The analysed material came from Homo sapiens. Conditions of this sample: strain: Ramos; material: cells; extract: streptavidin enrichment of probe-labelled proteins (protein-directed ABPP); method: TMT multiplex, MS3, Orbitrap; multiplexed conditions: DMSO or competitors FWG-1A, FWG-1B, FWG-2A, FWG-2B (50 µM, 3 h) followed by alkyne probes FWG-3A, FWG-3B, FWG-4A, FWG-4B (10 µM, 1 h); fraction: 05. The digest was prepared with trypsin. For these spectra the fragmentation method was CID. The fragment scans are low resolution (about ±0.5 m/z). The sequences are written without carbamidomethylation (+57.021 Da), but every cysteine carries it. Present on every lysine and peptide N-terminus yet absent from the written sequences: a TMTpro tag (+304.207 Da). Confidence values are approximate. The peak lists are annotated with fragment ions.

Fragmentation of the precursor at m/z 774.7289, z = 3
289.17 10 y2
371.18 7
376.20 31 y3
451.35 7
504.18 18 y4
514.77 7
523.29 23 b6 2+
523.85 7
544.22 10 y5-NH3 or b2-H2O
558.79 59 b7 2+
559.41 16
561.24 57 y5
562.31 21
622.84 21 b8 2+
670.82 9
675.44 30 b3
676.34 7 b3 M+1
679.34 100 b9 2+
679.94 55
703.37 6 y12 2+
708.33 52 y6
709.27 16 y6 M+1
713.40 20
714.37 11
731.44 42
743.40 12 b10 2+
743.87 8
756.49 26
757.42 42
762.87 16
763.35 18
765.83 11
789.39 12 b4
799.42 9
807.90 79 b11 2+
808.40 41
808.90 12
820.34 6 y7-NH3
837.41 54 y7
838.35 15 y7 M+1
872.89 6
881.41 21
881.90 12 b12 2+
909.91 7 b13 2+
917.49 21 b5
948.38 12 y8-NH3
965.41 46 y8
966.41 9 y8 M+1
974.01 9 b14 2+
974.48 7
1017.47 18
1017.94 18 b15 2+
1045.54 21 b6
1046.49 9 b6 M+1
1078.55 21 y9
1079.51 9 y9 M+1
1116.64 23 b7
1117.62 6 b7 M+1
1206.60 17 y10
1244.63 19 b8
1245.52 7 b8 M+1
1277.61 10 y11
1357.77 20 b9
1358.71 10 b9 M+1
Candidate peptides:
* EQINQQAQLQEFGQSNR 99%
Chemical formula: C91[13C]7H157N29[15N]2O34
Calculated mass: 2321.1685 Da
Precursor mass error: -1.6 ppm
Intensity explained: 68%
Bonds covered: 13 of 16
Protein: Ubiquitin carboxyl-terminal hydrolase 34 (USP34, Q70CQ2)
Protein positions: 1251-1267
Organism: Homo sapiens
Precursor neutral mass: 2321.165 Da
Stretches of unproven order: E1-I3, N16-R17